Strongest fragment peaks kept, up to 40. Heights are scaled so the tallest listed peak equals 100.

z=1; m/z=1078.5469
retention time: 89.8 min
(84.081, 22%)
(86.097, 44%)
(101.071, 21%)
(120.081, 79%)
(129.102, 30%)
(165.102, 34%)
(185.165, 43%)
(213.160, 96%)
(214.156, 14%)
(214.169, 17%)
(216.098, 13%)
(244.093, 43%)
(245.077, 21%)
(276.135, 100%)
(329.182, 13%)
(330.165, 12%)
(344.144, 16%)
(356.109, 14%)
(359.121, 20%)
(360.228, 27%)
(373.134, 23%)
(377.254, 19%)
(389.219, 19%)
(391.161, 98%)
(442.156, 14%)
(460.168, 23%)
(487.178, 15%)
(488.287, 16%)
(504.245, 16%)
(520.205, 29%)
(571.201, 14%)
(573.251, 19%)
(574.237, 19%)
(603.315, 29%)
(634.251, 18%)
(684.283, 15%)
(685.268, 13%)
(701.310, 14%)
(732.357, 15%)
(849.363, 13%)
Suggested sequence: VLFQDENTL
ID confidence: 0.99
Modified residues: none
Mass error: +5.0 ppm
Intensity explained: 62%
Bonds covered: 5 of 8
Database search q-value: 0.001
From protein: Denticleless protein homolog (DTL, Q9NZJ0)
Protein positions: 222-230
Protein's organism: Homo sapiens
Annotation: int FQD = 391.16, b2 = 213.16, Imm-F = 120.08, Imm-L/I = 86.10, a2 = 185.17, b5 = 603.32, int FQDE = 520.21, b3 = 360.23, int QDE = 373.13, int DENT = 460.17, Imm-Q = 101.07, int DEN = 359.12, y5-H2O = 573.25, y5-NH3 = 574.24, int LFQ = 389.22, b4 = 488.29, int LFQD = 504.25, int QDEN = 487.18, b6 = 732.36, y6-H2O = 701.31, y7-NH3 = 849.36, y3-H2O = 329.18

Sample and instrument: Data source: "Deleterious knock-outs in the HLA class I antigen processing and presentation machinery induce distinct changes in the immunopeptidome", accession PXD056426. This sample is of Homo sapiens origin. The sample: strain: HAP1; material: cultured cells; extract: HLA class I immunopeptides (W6/32 immunoprecipitation). The peptides were measured without protease digestion. Fragment spectra were generated by HCD and measured on Q Exactive HF.